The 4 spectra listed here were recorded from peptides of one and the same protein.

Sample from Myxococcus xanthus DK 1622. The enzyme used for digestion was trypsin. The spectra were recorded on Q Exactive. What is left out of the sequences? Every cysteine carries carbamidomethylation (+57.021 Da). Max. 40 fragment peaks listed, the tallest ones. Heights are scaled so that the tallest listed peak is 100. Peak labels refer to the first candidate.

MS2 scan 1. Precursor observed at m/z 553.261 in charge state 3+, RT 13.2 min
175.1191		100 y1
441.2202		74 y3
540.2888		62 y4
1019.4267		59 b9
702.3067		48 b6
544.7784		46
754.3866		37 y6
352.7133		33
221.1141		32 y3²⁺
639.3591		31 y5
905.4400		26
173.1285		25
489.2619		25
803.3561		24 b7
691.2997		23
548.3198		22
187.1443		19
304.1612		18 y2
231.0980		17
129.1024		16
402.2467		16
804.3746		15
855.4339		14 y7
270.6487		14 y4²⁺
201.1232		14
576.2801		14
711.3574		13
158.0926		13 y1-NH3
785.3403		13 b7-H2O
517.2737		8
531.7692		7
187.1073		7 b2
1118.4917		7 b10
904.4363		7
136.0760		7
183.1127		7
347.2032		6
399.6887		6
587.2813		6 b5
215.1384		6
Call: VSREDDTTDVVHER (0.90)

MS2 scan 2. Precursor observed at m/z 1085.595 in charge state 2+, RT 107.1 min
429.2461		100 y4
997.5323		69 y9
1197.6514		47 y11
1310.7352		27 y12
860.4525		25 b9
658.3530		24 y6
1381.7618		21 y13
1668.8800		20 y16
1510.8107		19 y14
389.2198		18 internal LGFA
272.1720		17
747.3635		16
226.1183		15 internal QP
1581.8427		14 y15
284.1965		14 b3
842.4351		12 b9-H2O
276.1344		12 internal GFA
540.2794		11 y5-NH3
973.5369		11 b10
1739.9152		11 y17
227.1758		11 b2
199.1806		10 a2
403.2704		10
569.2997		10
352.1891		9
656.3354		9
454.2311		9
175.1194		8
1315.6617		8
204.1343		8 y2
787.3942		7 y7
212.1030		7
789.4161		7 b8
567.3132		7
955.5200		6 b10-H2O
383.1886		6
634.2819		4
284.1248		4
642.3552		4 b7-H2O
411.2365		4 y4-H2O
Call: LLGFASAEALLSPLETQPQGK (0.99)

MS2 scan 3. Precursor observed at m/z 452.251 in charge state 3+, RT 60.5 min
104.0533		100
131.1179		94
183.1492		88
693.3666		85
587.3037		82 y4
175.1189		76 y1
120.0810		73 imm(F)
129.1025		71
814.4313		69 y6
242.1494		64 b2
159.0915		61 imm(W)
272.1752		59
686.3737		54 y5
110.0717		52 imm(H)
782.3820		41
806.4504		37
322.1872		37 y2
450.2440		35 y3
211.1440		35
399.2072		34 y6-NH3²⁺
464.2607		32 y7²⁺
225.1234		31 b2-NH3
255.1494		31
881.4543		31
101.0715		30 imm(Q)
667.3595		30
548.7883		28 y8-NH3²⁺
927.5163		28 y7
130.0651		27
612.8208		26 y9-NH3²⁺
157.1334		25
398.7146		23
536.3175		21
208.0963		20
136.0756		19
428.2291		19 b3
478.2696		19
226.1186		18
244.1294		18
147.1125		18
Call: LQWLQVHQFR (0.99)
Likely interfering peptide: MPDKVDMTIFR (3+, m/z 451.56): 536.3175: y4; 667.3595: y5; 782.3820: y6; 881.4543: y7

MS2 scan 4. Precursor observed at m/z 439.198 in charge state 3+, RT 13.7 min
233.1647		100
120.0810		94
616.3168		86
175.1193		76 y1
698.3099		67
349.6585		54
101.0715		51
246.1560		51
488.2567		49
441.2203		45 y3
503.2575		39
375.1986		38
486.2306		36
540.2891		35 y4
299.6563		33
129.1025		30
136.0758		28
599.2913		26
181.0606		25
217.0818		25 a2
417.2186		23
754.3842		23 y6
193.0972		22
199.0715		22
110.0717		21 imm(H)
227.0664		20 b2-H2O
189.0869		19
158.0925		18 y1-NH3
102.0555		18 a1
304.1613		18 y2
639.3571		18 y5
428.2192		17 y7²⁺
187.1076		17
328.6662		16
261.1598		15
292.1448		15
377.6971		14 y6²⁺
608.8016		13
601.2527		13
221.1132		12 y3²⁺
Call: EDDTTDVVHER (0.99)

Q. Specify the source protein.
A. Uncharacterized protein (MXAN_7233, Q1CW77).

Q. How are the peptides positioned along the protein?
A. LQWLQVHQFR (78-87), VSREDDTTDVVHER (191-204), EDDTTDVVHER (194-204), LLGFASAEALLSPLETQPQGK (323-343).

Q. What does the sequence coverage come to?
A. 45 of the 487 residues, or 9%.